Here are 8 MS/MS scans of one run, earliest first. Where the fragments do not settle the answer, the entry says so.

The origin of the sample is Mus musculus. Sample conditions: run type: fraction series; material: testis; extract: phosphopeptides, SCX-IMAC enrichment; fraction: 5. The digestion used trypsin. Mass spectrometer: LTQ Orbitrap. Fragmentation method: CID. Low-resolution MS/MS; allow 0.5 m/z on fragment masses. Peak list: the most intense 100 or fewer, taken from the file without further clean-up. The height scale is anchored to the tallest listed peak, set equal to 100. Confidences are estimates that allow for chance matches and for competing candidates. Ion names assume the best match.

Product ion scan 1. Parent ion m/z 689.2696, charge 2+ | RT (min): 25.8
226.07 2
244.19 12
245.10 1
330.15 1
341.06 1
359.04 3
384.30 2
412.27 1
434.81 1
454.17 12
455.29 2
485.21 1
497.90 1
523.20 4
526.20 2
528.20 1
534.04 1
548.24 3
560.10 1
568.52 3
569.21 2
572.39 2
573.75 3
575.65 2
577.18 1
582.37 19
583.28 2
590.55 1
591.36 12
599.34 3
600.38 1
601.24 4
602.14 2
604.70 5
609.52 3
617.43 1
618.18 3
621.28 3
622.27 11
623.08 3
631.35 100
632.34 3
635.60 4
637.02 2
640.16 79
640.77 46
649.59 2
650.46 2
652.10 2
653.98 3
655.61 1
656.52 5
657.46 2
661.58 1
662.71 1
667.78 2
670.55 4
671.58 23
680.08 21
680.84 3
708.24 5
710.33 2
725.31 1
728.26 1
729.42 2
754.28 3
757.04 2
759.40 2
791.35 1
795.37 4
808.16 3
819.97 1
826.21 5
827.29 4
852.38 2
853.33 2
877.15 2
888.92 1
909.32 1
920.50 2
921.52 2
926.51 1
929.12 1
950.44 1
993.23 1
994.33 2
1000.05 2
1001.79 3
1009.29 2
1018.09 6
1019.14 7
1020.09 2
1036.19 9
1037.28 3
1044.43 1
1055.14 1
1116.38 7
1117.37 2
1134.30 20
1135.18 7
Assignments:
454.17	y4
621.28	y5 +S(ph)
708.24	y6 +S
795.37	y7 +S
852.38	y8 +G
631.35	y11(2+) +KDS(ph)
359.04	b3 +DKD
757.04	b7
523.20	y5-H3PO4
754.28	y8-H3PO4
921.52	y9-H3PO4
485.21	b5-H3PO4
652.10	b6-H2O
826.21	b8-H3PO4
244.19	y2 or b2
1036.19	b10-H3PO4 or y10-H3PO4
1134.30	y10 or b10
640.16	precursor-H3PO4(2+)
680.08	precursor-H2O(2+)
455.29	y4 isotope
853.33	y8 isotope
Potential peptides:
* DKDS(ph)GSSS(ph)PLPK - very high, 98%
Modified residues: phosphorylation on S4 and phosphorylation on S8
From protein: Glucocorticoid-induced transcript 1 protein (Glcci1, Q8K3I9)

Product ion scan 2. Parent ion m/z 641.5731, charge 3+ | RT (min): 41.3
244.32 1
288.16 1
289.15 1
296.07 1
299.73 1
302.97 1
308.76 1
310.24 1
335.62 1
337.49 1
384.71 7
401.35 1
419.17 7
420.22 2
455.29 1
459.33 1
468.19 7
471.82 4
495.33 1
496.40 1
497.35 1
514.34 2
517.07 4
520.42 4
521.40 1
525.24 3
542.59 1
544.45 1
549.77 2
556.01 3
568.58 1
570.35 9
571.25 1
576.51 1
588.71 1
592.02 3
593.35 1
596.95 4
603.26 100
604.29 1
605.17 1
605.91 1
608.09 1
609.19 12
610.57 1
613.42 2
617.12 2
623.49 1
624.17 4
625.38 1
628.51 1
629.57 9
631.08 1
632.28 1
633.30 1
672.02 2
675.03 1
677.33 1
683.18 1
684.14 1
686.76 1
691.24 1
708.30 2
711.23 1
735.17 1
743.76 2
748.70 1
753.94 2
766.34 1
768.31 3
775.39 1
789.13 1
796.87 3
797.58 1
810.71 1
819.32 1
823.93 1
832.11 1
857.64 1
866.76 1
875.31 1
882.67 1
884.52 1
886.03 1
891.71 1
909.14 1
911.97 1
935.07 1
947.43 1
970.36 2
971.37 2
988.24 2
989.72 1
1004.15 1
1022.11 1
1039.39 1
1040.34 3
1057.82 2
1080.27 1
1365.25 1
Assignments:
556.01	y4
768.31	y6 +PD
384.71	y6(2+)
468.19	y7(2+) +S(ph)
708.30	y11(2+)
743.76	y12(2+) +A
549.77	y13(3+) +C(cam)
988.24	b8
517.07	y13-H3PO4(3+)
970.36	b8-H2O
609.19	precursor-H3PO4(3+)
Potential peptides:
* EFC(cam)ADHDIS(ph)PDTS(ph)LR - high, 85%
* EFC(cam)ADHDIS(ph)PDT(ph)SLR - very low, 15%
The doubt is over which residue is modified.
Modified residues: carbamidomethylation on C3, phosphorylation on S9 and phosphorylation on S13
From protein: MKIAA3013 protein (Scaf11, Q6ZPE9)

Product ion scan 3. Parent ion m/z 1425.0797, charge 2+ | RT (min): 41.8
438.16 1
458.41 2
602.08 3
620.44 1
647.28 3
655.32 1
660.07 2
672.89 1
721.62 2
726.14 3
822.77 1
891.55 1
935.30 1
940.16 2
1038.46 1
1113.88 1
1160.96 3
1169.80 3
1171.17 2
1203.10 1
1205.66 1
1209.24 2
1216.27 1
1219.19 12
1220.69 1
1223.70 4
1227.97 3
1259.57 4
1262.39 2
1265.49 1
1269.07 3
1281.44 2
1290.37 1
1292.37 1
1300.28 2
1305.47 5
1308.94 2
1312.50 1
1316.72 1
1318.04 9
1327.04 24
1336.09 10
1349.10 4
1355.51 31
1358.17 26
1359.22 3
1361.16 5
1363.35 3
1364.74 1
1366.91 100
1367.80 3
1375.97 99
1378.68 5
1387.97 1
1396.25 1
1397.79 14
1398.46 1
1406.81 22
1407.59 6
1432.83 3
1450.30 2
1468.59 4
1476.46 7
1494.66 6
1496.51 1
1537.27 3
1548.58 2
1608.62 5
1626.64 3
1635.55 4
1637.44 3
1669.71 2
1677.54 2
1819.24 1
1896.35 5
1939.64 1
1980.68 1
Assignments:
726.14	y6
1355.51	y13
1468.59	y14 +L
1626.64	y16 +GT
1494.66	b13
1336.09	b25(2+)
1608.62	y16-H2O
655.32	b6-H3PO4
1038.46	b9-H3PO4
1262.39	b11-H2O
1363.35	b12-H2O
1476.46	b13-H2O
1327.04	b25-H2O(2+)
1375.97	precursor-H3PO4(2+)
Potential peptides:
* SRTLS(ph)QSS(ph)ESGTLPSGPPGHTMEVSC(cam) - very low, 15%
* SRTLS(ph)QS(ph)SESGTLPSGPPGHTMEVSC(cam) - very low, 10%
* SRTLSQS(ph)S(ph)ESGTLPSGPPGHTMEVSC(cam) - very low, 10%
* SRTLS(ph)QSSES(ph)GTLPSGPPGHTMEVSC(cam) - very low, 10%
The doubt is over which residue is modified.

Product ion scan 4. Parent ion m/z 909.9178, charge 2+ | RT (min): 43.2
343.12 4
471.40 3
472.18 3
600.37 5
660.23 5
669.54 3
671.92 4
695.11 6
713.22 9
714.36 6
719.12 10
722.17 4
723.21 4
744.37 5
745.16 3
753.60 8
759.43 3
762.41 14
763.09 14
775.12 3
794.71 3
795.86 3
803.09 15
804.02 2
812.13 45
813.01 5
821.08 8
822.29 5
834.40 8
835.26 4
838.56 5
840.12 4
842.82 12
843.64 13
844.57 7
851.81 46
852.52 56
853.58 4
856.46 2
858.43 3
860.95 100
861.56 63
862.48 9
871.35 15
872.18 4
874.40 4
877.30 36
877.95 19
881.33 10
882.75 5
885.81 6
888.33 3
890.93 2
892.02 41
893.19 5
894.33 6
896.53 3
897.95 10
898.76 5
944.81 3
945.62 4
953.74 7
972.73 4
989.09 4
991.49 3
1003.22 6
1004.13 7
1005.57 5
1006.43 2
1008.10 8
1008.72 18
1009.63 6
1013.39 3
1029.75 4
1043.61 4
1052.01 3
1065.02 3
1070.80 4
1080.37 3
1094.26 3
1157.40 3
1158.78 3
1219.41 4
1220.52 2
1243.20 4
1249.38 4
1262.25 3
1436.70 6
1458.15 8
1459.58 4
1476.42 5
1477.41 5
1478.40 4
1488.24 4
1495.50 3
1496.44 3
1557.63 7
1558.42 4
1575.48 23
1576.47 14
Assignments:
343.12	y3 +VPK
472.18	y4 +E
600.37	y5 +K
713.22	y6 +L
812.13	y7 +V
1008.72	y9 +PV
1436.70	y13
719.12	y13(2+)
762.41	y14(2+) +S
1219.41	b11
1476.42	b13 +KE
1575.48	b14 +V
991.49	y9-NH3
1157.40	y10-H2O
989.09	b9-H2O
1008.10	b10-H3PO4
1249.38	b12-H3PO4
1477.41	b14-H3PO4
1557.63	b14-H2O
860.95	precursor-H3PO4(2+)
813.01	y7 isotope
1009.63	y9 isotope
1220.52	b11 isotope
1478.40	b14-H3PO4 isotope
1576.47	b14 isotope
Potential peptides:
* T(ph)NSSSSS(ph)PVVLKEVPK - moderate, 70%
* T(ph)NSSSS(ph)SPVVLKEVPK - very low, 10%
* T(ph)NSSS(ph)SSPVVLKEVPK - very low, 5%
* TNS(ph)SSSS(ph)PVVLKEVPK - very low, 5%
The doubt is over which residue is modified.
From protein: BRCA2-interacting transcriptional repressor EMSY (Emsy, Q8BMB0)

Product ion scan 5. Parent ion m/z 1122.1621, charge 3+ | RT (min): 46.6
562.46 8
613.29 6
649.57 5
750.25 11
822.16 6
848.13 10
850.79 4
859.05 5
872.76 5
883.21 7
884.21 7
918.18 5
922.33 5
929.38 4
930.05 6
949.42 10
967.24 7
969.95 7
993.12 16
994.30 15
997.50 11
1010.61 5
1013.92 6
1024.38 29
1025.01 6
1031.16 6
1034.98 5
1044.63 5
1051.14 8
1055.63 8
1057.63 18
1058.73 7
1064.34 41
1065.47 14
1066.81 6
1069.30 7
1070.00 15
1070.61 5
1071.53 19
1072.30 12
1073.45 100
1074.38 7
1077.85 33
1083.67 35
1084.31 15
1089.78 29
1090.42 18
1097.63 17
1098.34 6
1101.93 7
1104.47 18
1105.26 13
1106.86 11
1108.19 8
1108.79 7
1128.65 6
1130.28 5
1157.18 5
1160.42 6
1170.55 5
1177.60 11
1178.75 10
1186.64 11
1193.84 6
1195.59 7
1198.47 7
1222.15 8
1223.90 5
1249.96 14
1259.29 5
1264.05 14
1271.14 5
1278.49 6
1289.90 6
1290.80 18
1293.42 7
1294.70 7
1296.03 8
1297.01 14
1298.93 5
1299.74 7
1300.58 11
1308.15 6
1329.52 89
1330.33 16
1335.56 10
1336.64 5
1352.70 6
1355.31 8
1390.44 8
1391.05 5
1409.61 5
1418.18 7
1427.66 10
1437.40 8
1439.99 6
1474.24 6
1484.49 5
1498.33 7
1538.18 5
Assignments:
562.46	y5
750.25	y7 +TS
1064.34	y11
1222.15	y25(2+)
1084.31	y32(3+)
922.33	b8
1195.59	b11 +SVS
1186.64	b23(2+)
1308.15	b26(2+) +GSV
1090.42	b10-H2O
1335.56	b13-H3PO4
850.79	b16-H3PO4(2+)
1101.93	b22-H3PO4(2+)
1259.29	b26-H3PO4(2+)
1177.60	b11-H2O or b23-H2O(2+)
1089.78	precursor-H3PO4(3+)
1065.47	y11 isotope
1336.64	b13-H3PO4 isotope
Potential peptides:
* NQENVSHLSVSS(ph)AS(ph)PTSSVASAAGSVTSSSLQK - very low, 15%
* NQENVSHLSVSSAS(ph)PTSS(ph)VASAAGSVTSSSLQK - very low, 10%
* NQENVSHLSVSSAS(ph)PTS(ph)SVASAAGSVTSSSLQK - very low, 10%
* NQENVSHLSVSSAS(ph)PT(ph)SSVASAAGSVTSSSLQK - very low, 5%
The doubt is over which residue is modified.

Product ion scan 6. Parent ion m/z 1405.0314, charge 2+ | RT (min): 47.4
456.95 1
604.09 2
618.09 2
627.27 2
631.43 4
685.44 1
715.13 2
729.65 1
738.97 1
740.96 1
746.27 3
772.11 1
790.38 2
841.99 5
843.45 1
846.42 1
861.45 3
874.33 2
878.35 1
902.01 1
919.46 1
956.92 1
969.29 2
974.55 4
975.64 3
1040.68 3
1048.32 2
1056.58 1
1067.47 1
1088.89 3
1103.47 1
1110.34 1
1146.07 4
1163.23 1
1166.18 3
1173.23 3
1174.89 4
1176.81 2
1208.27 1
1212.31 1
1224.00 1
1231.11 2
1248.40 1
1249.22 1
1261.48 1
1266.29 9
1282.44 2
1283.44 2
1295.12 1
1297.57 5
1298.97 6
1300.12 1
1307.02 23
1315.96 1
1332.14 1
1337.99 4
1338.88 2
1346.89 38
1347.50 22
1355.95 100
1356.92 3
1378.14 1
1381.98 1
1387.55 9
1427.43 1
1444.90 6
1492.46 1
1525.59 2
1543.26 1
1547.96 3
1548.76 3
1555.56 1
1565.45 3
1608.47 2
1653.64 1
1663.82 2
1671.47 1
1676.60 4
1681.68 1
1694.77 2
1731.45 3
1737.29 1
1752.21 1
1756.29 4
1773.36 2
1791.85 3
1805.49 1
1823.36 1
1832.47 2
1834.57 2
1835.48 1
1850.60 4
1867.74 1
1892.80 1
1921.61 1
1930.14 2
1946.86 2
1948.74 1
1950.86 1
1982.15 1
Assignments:
631.43	y5
746.27	y6 +D
861.45	y7 +D
974.55	y8 +I
1548.76	y12
1297.57	y20(2+)
1694.77	y14-H3PO4
1088.89	y17-H3PO4(2+)
1298.97	y21-H3PO4(2+)
790.38	b7-H3PO4
919.46	b8-H3PO4
1048.32	b9-H3PO4
1608.47	b13-H3PO4
1850.60	b15-H3PO4
1266.29	y10 or b20-H2O(2+)
1355.95	precursor-H3PO4(2+)
975.64	y8 isotope
Potential peptides:
* NTFTAWS(ph)EEDS(ph)DYEIDDRDVNK - high, 90%
* NTFT(ph)AWSEEDS(ph)DYEIDDRDVNK - very low, 10%
The doubt is over which residue is modified.
Modified residues: phosphorylation on S7 and phosphorylation on S11
From protein: La-related protein 1 (Larp1, Q6ZQ58)

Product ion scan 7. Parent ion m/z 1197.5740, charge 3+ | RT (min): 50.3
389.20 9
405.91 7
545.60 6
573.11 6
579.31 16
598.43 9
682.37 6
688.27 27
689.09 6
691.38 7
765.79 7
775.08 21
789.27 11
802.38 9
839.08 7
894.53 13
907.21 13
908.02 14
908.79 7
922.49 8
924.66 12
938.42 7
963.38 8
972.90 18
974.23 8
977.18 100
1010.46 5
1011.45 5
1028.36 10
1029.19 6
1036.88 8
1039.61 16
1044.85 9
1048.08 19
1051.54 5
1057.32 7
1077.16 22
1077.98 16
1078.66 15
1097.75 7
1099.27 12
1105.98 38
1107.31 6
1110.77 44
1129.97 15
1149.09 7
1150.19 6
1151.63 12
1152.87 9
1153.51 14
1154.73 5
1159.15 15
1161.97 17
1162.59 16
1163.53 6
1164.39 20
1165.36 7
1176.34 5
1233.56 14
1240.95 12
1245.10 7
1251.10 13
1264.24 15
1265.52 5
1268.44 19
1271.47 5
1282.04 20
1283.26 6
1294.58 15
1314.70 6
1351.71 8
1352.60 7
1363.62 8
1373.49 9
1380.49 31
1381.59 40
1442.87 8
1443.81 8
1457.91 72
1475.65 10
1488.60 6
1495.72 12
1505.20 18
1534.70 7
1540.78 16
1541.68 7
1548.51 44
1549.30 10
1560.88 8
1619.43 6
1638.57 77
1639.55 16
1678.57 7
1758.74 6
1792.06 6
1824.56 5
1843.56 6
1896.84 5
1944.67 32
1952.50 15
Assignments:
688.27	y6
789.27	y7 +T
1028.36	y10 +PAA
1380.49	y14
1548.51	y16 +PA
775.08	y16(2+)
977.18	y19(2+) +PC(cam)F
1161.97	y23(2+)
1240.95	y25(2+) +SA
1373.49	y28(2+) +AHG
1457.91	y30(2+) +PA
1268.44	b13
1638.57	b17
1105.98	b22(2+)
1282.04	b26(2+)
573.11	y5-H2O
1010.46	y10-H2O
1011.45	y10-NH3
1265.52	y13-H2O
1363.62	y14-NH3
1505.20	y31-H2O(2+)
579.31	b6-H3PO4
1944.67	b20-H3PO4
972.90	b20-H3PO4(2+)
1057.32	b22-H3PO4(2+)
1149.09	b24-H3PO4(2+)
1099.27	y11 or b12-H3PO4
689.09	y6 isotope
1029.19	y10 isotope
1639.55	b17 isotope
Potential peptides:
* SLS(ph)PVLPAAHGSAPASDPC(cam)FPAPSPAPAATPPEAFK - moderate, 70%
* S(ph)LSPVLPAAHGSAPASDPC(cam)FPAPSPAPAATPPEAFK - very low, 20%
The doubt is over which residue is modified.
From protein: Rho guanine nucleotide exchange factor 18 (Arhgef18, Q6P9R4)

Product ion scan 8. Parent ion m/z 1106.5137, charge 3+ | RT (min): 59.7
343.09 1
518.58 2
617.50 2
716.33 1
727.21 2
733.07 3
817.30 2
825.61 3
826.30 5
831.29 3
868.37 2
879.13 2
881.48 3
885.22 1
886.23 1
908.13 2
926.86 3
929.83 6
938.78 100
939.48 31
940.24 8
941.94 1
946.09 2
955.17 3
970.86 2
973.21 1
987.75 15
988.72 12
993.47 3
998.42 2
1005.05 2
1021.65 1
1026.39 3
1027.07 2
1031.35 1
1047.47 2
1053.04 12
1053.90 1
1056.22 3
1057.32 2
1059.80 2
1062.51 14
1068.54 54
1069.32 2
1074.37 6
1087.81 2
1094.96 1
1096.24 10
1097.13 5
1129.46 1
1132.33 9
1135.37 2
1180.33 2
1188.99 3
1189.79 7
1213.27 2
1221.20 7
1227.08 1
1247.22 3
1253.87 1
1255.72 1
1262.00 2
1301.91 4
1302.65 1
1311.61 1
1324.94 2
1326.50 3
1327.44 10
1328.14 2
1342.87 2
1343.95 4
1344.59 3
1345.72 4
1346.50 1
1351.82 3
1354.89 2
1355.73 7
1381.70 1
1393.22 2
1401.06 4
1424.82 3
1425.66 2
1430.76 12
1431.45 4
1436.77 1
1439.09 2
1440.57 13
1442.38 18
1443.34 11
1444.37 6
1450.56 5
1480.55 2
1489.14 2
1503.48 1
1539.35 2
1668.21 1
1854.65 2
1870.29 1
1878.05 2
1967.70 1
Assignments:
825.61	y14(2+)
938.78	y16(2+) +PE
987.75	y17(2+) +V
1096.24	y19(2+) +SE
1188.99	y21(2+) +DA
1354.89	y24(2+) +DSE
1056.22	b9
1442.38	b13
1854.65	b16 +PEW
1062.51	b18(2+) +LR
1047.47	y10-H2O
1345.72	y24-H2O(2+)
1344.59	b13-H3PO4
1351.82	b24-H3PO4(2+)
1057.32	b9 isotope
1443.34	b13 isotope
Potential peptides:
* LEVTS(ph)DSEDASEVPEWLREGEYVVVGTNK - low, 40%
* LEVTSDS(ph)EDASEVPEWLREGEYVVVGTNK - low, 40%
* LEVT(ph)SDSEDASEVPEWLREGEYVVVGTNK - very low, 20%
The doubt is over which residue is modified.
From protein: Kinesin family member 13B (Kif13b, A0A286YCV9)